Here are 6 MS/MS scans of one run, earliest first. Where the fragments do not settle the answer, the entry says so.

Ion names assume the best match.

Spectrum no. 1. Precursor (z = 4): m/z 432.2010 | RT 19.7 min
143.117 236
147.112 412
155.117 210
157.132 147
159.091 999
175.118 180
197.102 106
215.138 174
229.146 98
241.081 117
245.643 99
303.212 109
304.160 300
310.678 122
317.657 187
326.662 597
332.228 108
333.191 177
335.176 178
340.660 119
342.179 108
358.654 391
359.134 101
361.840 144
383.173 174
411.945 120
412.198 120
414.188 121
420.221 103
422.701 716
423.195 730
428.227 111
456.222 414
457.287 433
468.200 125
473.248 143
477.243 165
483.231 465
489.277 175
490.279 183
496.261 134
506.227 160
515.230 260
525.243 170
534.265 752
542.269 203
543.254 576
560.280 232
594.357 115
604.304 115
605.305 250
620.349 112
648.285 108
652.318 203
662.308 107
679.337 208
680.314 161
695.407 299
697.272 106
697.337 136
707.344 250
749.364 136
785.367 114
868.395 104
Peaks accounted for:
y1 +K: 147.112
y2 +W: 333.191
y3 +S: 420.221
y4 +G: 477.243
y5 +G: 534.265
y7 +NH: 785.367
y9^2 +PM(ox): 515.230
b1 +(+26)-K: 155.117
b4 +GFN: 473.248
b5 +S: 560.280
b6 +H: 697.337
y9-CH4SO^2: 483.231
y9-H2O^2: 506.227
b3-NH3: 342.179
b4-NH3: 456.222
b5-H2O: 542.269
b5-NH3: 543.254
b6-NH3: 680.314
b6-NH3^2: 340.660
internal PM(ox)N: 359.134
immonium W: 159.091
What it could be:
* (+26)-KGFNSHPM(ox)NHGGSWK (fairly high)
Modifications: an acetaldehyde adduct on the N-terminus and oxidation on M8
Calculated monoisotopic mass: 1724.7842 Da
Explained intensity: 41%
Bonds covered: 10 of 14
Protein's organism: Flavobacterium johnsoniae
Order not fixed by the main ion series: G2-N4, P7-M8, N9-H10

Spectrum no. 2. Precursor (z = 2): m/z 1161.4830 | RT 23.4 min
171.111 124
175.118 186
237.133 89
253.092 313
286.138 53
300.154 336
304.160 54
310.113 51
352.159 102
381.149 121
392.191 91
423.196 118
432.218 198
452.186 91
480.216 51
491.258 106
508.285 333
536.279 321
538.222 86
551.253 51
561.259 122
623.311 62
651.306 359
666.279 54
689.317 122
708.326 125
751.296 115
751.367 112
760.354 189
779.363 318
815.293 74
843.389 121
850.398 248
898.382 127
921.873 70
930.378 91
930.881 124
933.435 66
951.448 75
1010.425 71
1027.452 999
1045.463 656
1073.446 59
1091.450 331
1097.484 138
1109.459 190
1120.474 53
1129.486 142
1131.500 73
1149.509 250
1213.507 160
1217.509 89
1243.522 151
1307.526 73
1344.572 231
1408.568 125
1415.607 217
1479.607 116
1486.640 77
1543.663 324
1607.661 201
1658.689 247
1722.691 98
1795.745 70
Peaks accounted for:
y1 +R: 175.118
y2 +E: 304.160
y3 +Q: 432.218
y4 +E: 561.259
y5 +Q: 689.317
y6 +A: 760.354
y8 +WM(diox): 1109.459
b2 +IG: 171.111
b3 +E: 300.154
b5 +VH: 536.279
b6 +D: 651.306
b7 +G: 708.326
b8 +A: 779.363
b9 +A: 850.398
b10 +T: 951.448
b12 +M(ox)D: 1213.507
y8-H2O: 1091.450
y10-CH4SO: 1307.526
y11-CH4SO: 1408.568
y12-CH4SO: 1479.607
y14-CH4SO: 1607.661
y15-CH4SO: 1722.691
b10-H2O: 933.435
b12-CH4SO: 1149.509
a5: 508.285
a6: 623.311
a8: 751.367
parent-CH4SO^2: 1129.486
internal GEV: 286.138
internal HDG: 310.113
internal VHD: 352.159
internal HDGA: 381.149
internal GEVH: 423.196
What it could be:
* IGEVHDGAATM(ox)DWM(diox)AQEQER (low)
* IGEVHDGAATM(ox)DW(diox)MAQEQER (low)
Protein's organism: Flavobacterium johnsoniae

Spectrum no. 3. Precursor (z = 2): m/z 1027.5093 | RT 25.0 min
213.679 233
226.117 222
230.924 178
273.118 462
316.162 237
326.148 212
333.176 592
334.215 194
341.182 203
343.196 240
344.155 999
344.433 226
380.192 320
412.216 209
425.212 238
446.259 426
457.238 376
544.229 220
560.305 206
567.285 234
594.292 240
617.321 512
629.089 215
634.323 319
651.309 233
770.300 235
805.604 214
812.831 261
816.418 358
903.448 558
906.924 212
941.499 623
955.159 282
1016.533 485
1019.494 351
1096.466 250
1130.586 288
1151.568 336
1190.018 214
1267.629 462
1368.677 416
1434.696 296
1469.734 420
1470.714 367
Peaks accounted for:
y3 +GEK: 333.176
y4 +L: 446.259
y5 +N: 560.305
y6 +G: 617.321
y8 +AQ: 816.418
y9 +S: 903.448
y10 +L: 1016.533
y11 +N: 1130.586
y12 +H: 1267.629
y12^2: 634.323
y13 +T: 1368.677
y14 +T: 1469.734
b3 +ASN: 273.118
b4 +A: 344.155
b5 +L: 457.238
b11: 1151.568
b4-H2O: 326.148
b6-H2O: 567.285
a4: 316.162
internal LQT: 343.196
What it could be:
* ASNALQTTHNLSAQGNLGEK (high)
Modifications: none
Molecular formula: C84H140N28O32
Calculated monoisotopic mass: 2053.0188 Da
Explained intensity: 57%
Bonds covered: 14 of 19
Protein's organism: Flavobacterium johnsoniae
Order not fixed by the main ion series: A1-N3, A13-Q14, G18-K20

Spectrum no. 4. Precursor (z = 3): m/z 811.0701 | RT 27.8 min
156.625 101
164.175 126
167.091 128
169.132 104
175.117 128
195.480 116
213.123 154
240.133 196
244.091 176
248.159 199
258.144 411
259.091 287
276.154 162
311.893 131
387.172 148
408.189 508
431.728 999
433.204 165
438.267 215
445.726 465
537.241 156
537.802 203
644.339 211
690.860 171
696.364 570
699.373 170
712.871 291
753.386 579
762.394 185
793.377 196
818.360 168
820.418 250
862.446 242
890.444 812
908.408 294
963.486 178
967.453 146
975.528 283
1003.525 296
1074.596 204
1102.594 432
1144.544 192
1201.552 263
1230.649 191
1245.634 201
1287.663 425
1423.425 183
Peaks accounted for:
y2 +TK: 248.159
y3 +C(cam): 408.189
y7: 793.377
y8 +D: 908.408
y10 +HV: 1144.544
y11 +G: 1201.552
b6: 696.364
b7 +G: 753.386
b8 +H: 890.444
b8^2: 445.726
b9 +I: 1003.525
b10 +V: 1102.594
b11 +Q: 1230.649
b12 +G: 1287.663
b12^2: 644.339
b13^2 +H: 712.871
b14^2 +V: 762.394
a2: 169.132
a8: 862.446
a9: 975.528
a10: 1074.596
internal TGV-H2O: 240.133
internal DQ: 244.091
internal TGV: 258.144
What it could be:
* (+26)-LGDRLDGHIVQGHVDQTGVC(cam)TK (fairly high)
Modifications: an acetaldehyde adduct on the N-terminus and carbamidomethylation on C20
Calculated monoisotopic mass: 2430.2074 Da
Explained intensity: 62%
Bonds covered: 12 of 21
Protein's organism: Flavobacterium johnsoniae
Order not fixed by the main ion series: L1-D6, Q16-V19, T21-K22

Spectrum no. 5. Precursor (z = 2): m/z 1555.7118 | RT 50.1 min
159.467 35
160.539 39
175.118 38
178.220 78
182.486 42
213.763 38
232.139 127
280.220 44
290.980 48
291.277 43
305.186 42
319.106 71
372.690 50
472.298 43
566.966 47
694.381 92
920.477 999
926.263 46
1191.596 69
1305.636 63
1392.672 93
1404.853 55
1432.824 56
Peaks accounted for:
y1 +R: 175.118
y2 +G: 232.139
y6: 694.381
y8 +PE: 920.477
y11 +GVD: 1191.596
y12 +N: 1305.636
y13 +S: 1392.672
b3 +GM(ox)N: 319.106
What it could be:
* GM(ox)NINDFGPNLSFFFSNGVDPEYSVIGR isolated at M+1 (fairly high)
Modifications: oxidation on M2
Molecular formula: C140H201N35O44S
Calculated monoisotopic mass: 3108.4287 Da
Explained intensity: 69%
Bonds covered: 8 of 27
Protein's organism: Flavobacterium johnsoniae
Order not fixed by the main ion series: G1-N3, I4-F15, G18-D20, P21-E22, Y23-I26

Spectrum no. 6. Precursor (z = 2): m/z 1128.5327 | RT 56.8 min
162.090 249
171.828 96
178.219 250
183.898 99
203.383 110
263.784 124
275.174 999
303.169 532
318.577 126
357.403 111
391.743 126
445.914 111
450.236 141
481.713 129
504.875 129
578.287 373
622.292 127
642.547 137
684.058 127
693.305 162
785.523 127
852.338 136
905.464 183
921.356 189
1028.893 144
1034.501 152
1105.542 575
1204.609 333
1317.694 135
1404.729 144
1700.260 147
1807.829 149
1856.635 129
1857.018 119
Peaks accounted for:
y5: 578.287
y6 +D: 693.305
y8 +VI: 905.464
y9 +E: 1034.501
y10 +A: 1105.542
y11 +V: 1204.609
y12 +L: 1317.694
y13 +S: 1404.729
b2 +(+26)-LY: 303.169
b3 +F: 450.236
b7: 852.338
b8-H2O: 921.356
a2: 275.174
What it could be:
* (+26)-LYFGDDDSLVAEVIDNTTSR (fairly high)
Modifications: an acetaldehyde adduct on the N-terminus
Calculated monoisotopic mass: 2255.0594 Da
Explained intensity: 59%
Bonds covered: 10 of 19
Protein's organism: Flavobacterium johnsoniae
Order not fixed by the main ion series: L1-Y2, G4-D7, V13-I14, N16-R20

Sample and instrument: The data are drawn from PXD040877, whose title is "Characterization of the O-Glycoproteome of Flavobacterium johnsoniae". The sample derives from Flavobacterium johnsoniae UW101. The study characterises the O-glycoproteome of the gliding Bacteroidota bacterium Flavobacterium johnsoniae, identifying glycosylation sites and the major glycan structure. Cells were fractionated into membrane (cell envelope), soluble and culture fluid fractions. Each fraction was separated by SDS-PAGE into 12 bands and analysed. Conditions of this sample: strain: UW101; material: soluble fraction; extract: SDS-PAGE gel bands, trypsin digest. The peptides result from digestion with trypsin. Measurements were performed with Orbitrap Fusion Lumos as the instrument.